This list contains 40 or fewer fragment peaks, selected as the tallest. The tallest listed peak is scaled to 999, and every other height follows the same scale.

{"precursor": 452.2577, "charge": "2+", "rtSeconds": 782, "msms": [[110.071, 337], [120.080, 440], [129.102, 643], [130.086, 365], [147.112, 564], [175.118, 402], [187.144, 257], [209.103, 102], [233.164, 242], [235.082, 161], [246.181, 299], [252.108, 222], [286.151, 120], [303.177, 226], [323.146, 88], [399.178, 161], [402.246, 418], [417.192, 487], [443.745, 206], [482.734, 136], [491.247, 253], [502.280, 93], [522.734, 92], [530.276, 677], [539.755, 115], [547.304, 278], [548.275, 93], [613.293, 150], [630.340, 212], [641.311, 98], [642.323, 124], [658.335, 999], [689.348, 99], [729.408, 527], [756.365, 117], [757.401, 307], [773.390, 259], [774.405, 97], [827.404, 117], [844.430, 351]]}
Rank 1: RMEIQVK
Probability: 0.99
PTMs: none | Theoretical neutral mass: 902.5008 Da | Bond coverage: 4 of 6 | Organism: Homo sapiens
Explained peaks:
b5 658.335
b4 530.276
y1-H2O 129.102
y1 147.112
a6 729.408
b3 417.192
y1-NH3 130.086
b6 757.401
y2 246.181
a5 630.340
precursor-NH3++ 443.745
b3-H2O 399.178
b5-NH3 641.311
a4 502.280

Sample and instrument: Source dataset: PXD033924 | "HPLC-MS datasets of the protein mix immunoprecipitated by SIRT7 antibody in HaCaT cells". Source organism: Homo sapiens. The peptides come from proteins digested with trypsin. Mass spectrometer: Orbitrap Fusion. Fragmentation method: HCD.